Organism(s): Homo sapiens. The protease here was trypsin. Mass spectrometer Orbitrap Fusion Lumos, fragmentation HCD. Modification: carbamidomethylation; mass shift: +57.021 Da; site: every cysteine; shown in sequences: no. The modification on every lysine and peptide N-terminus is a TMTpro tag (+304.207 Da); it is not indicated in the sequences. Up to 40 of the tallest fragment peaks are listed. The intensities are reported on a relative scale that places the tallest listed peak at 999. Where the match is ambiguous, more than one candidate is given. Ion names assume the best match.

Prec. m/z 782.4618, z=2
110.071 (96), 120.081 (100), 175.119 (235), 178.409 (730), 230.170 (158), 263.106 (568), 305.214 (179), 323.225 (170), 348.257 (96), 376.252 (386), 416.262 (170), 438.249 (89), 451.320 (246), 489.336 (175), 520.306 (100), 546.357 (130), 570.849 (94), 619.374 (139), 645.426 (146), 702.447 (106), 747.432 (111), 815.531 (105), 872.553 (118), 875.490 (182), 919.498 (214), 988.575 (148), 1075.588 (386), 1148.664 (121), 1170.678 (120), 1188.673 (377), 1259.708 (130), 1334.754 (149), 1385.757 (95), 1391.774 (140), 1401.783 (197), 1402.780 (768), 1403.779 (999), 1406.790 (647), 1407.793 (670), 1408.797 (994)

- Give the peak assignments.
  175.119 y1
416.262 y3
919.498 y8
1075.588 y10
1188.673 y11
376.252 b1
489.336 b2
546.357 b3
645.426 b4
702.447 b5
815.531 b6
872.553 b7
1148.664 b9
348.257 a1
120.081 imm F
305.214 tag ion

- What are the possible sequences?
  AIGVGLGFELQR (confidence 0.99)

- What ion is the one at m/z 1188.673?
  m/z 1188.673: y11, the last 11 residues (IGVGLGFELQR), charge 1+.